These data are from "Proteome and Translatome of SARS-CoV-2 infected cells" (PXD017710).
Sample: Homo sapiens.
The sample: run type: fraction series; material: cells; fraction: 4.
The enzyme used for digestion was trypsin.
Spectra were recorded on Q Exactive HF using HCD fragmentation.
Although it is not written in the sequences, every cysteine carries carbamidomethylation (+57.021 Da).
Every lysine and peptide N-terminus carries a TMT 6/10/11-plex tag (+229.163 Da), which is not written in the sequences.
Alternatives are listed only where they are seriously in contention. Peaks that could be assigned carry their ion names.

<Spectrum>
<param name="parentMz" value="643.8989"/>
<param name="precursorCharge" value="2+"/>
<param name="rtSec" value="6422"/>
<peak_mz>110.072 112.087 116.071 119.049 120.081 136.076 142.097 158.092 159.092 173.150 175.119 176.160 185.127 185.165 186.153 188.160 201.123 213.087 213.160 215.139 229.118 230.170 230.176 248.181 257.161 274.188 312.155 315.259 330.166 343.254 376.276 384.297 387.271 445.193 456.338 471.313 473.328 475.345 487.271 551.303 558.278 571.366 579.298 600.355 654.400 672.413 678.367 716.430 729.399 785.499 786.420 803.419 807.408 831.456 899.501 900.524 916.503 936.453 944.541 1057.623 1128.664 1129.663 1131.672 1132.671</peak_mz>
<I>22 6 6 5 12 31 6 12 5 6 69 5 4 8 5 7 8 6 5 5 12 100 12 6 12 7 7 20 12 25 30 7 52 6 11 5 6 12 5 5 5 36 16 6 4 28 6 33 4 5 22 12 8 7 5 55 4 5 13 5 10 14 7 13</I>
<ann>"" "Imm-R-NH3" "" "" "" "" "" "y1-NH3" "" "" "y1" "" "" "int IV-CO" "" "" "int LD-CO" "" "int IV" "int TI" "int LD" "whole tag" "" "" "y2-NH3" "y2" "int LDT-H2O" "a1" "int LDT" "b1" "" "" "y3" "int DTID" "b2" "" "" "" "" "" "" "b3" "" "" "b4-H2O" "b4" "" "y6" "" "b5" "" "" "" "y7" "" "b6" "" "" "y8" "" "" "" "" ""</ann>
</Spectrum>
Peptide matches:
- ILDTIDIVR (confidence 0.99)
PTMs: only the fixed ones
Chemical formula: C55[13C]4H104N13[15N]O17
Theoretical neutral mass: 1285.7808 Da
Precursor mass error: +1.9 ppm
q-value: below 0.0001
Protein match: Membrane-associated phosphatidylinositol transfer protein 1 (PITPNM1, O00562)
Protein's organism: Homo sapiens
Observed mass: 1285.783 Da